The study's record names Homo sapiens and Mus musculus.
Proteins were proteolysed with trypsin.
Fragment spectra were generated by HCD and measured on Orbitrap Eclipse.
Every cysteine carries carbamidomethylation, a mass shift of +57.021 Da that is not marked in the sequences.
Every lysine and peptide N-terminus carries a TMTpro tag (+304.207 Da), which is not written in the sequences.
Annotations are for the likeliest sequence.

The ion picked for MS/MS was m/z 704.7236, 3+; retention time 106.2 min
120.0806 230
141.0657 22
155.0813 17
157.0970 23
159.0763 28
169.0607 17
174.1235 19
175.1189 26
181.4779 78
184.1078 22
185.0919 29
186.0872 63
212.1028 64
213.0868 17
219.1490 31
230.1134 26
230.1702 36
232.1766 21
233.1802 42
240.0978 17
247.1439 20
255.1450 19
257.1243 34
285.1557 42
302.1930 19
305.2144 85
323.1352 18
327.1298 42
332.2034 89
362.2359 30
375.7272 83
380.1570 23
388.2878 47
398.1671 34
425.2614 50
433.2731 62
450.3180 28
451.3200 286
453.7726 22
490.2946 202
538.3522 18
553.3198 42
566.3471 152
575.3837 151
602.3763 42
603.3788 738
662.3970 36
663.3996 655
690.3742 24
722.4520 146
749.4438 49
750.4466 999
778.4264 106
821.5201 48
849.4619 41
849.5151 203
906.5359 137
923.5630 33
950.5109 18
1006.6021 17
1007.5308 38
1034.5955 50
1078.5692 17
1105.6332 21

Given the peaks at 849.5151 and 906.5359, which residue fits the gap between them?
The two peaks differ by 57.0208; this matches glycine (G), residue mass 57.0215.

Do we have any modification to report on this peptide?
The answer is no.

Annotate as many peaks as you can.
451.32 [y1] | 566.35 [y2] | 663.40 [y3] | 332.20 [y3²⁺] | 778.43 [y4] | 849.46 [y5] | 950.51 [y6] | 1007.53 [y7] | 1078.57 [y8] | 362.24 [b1] | 433.27 [b2] | 490.29 [b3] | 603.38 [b4] | 750.45 [b5] | 849.52 [b6] | 906.54 [b7] | 1034.60 [b8] | 1105.63 [b9] | 575.38 [a4] | 722.45 [a5] | 821.52 [a6] | 1006.60 [a8] | 141.07 [GT-H2O internal] | 157.10 [VG internal] | 159.08 [GT internal] | 185.09 [DP-CO internal] | 186.09 [GQ internal] | 212.10 [AGT-H2O internal] | 213.09 [DP internal] | 219.15 [FV-CO internal] | 230.11 [AGT internal] | 247.14 [FV internal] | 257.12 [GQA internal] | 285.16 [VGQ internal] | 120.08 [immonium F] | 305.21 [whole tag]

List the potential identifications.
1) GAGLFVGQAGTADPDK (confidence 0.99)

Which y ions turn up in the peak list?
y1, y2, y3, y4, y5, y6, y7 and y8.

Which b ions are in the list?
b1, b2, b3, b4, b5, b6, b7, b8 and b9.